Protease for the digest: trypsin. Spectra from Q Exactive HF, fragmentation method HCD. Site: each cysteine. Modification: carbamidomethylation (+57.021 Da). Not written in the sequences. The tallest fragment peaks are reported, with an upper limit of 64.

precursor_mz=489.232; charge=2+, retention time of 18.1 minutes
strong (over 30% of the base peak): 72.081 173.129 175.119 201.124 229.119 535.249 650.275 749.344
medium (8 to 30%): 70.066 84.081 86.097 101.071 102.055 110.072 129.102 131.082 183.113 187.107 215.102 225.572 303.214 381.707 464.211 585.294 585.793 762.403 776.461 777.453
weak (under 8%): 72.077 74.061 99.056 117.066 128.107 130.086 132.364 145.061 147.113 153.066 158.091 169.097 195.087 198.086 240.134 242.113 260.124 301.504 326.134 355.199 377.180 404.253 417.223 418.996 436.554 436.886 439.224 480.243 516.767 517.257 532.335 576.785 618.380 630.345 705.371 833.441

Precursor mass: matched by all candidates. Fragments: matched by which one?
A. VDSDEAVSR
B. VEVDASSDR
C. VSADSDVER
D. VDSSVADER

The peptide is VEVDASSDR (B). Match counts for b and y ions: 2 for A, 7 for B, 2 for C and 2 for D.

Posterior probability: 99%
Assigned peaks: imm V 72.081; a2 201.124; b2 229.119; y7 749.344; y6 650.275; y5 535.249; y1 175.119; y4 464.211; internal VD 215.102; imm E 102.055; internal VD-CO 187.107; y3 377.180; y1-NH3 158.091